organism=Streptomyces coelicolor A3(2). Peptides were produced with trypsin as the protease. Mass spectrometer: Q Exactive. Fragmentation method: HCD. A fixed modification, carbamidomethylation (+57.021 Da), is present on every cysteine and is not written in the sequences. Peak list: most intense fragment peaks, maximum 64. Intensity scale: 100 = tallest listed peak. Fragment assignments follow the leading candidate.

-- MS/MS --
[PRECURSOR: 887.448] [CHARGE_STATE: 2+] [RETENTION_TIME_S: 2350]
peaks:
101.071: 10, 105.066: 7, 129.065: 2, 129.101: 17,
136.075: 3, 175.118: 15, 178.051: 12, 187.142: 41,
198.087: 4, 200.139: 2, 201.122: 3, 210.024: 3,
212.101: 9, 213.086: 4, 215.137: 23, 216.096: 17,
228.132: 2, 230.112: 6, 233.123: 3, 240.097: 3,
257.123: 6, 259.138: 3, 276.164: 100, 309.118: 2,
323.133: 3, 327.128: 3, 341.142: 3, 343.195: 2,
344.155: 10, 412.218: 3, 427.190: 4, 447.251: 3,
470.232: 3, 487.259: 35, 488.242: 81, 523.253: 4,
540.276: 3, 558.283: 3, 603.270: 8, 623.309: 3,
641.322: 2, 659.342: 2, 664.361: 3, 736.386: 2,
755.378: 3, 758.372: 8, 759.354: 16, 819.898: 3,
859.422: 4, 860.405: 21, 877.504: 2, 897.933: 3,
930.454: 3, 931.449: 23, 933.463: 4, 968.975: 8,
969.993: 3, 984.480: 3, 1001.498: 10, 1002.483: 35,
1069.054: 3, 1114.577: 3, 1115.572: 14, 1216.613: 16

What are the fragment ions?
  175.118 y1
  276.164 y2
  488.242 y4
  603.270 y5
  759.354 y7
  860.405 y8
  931.449 y9
  1002.483 y10
  1115.572 y11
  1216.613 y12
  215.137 b2
  558.283 b5
  259.138 y2-NH3
  470.232 y4-H2O
  984.480 y10-H2O
  412.218 b4-H2O
  540.276 b5-H2O
  641.322 b6-H2O
  755.378 b7-NH3
  187.142 a2
  198.087 int. SQ-H2O
  201.122 int. LS
  212.101 int. QT-H2O
  213.086 int. DP
  216.096 int. SQ
  230.112 int. QT
  257.123 int. QQ
  343.195 int. QTL
  344.155 int. SQQ
  101.071 imm Q

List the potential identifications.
{"TLSQQTLAATGVDPN[Deamidated]TR": "98%"}

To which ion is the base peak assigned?
m/z 276.164 represents y2, namely the last 2 residues (TR), charge 1+.